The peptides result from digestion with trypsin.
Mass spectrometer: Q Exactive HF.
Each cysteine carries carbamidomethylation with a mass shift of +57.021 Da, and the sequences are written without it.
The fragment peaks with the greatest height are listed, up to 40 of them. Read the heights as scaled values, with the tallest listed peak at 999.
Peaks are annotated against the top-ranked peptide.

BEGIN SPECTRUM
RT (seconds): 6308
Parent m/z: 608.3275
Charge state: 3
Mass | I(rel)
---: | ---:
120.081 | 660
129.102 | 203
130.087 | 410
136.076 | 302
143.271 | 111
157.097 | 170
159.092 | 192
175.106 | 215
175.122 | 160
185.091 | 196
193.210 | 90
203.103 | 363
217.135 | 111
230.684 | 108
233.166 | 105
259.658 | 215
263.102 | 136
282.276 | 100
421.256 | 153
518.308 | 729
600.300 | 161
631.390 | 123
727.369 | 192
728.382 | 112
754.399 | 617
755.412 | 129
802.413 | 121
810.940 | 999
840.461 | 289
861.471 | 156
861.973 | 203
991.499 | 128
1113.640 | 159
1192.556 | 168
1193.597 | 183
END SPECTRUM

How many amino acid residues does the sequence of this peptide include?
Number of residues: 15.

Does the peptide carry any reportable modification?
No, none.

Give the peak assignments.
120.081  Imm-F
175.106  a2
175.122  y1
185.091  b2-H2O
203.103  b2
259.658  y4^2+
263.102  internal-DF
421.256  y3
518.308  y4
631.390  y5
754.399  y12^2+
810.940  y13^2+
861.471  y14^2+
861.973  y14^2+ M+1

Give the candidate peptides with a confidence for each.
TTISLRDFEELPFVR
Estimated probability: 99%

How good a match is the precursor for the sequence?
The computed m/z is 608.3281; the error is therefore -1.0 ppm.